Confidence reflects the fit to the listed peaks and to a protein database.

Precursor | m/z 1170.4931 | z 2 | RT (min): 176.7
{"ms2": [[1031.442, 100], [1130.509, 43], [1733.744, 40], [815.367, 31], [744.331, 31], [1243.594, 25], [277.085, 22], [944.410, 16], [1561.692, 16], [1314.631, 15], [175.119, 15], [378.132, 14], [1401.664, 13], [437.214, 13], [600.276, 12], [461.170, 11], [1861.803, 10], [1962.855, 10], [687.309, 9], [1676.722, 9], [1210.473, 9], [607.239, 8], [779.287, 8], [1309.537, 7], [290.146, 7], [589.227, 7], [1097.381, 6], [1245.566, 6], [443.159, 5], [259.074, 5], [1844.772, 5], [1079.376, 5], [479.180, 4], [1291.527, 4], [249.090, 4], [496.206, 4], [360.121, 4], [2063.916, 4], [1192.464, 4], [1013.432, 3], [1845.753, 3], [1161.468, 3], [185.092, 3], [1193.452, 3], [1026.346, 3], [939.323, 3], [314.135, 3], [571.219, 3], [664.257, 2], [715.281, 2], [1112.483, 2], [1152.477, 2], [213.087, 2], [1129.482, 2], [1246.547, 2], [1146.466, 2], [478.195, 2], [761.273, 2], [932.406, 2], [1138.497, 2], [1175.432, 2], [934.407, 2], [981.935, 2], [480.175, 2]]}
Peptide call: M[Oxidation]ETTQGDC[Carbamidomethyl]SALVSEAGSYFDR - 0.99
Bond coverage: 19 of 20; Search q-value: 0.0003; Stretches of unproven order: M1-E2
Identified fragments:
- y(1), 175.119
- b(2)-64, 213.087
- a(2), 249.090
- b(2)-18, 259.074
- b(2), 277.085
- y(2), 290.146
- b(3)-64, 314.135
- b(3)-18, 360.121
- b(3), 378.132
- y(3), 437.214
- b(4)-18, 461.170
- b(4), 479.180
- b(5)-18, 589.227
- y(4), 600.276
- b(5), 607.239
- b(6), 664.257
- y(5), 687.309
- y(6), 744.331
- b(7)-18, 761.273
- b(7), 779.287
- y(7), 815.367
- b(8), 939.323
- y(8), 944.410
- y(18)^2+, 981.935
- y(9)-18, 1013.432
- b(9), 1026.346
- y(9), 1031.442
- b(10)-18, 1079.376
- b(10), 1097.381
- y(10), 1130.509
- prec-64^2+, 1138.497
- b(11)-64, 1146.466
- b(11)-18, 1192.464
- b(11)-17, 1193.452
- b(11), 1210.473
- y(11), 1243.594
- b(12)-18, 1291.527
- b(12), 1309.537
- y(12), 1314.631
- y(13), 1401.664
- y(14), 1561.692
- y(15), 1676.722
- y(16), 1733.744
- y(17)-17, 1844.772
- y(17), 1861.803
- y(18), 1962.855

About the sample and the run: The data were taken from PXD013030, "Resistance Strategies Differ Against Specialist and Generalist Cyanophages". Conditions of this sample: organism: Synechococcus; treatment: cyanophage infection. The digestion used trypsin. For these measurements the instrument was Q Exactive and fragmentation was done by HCD.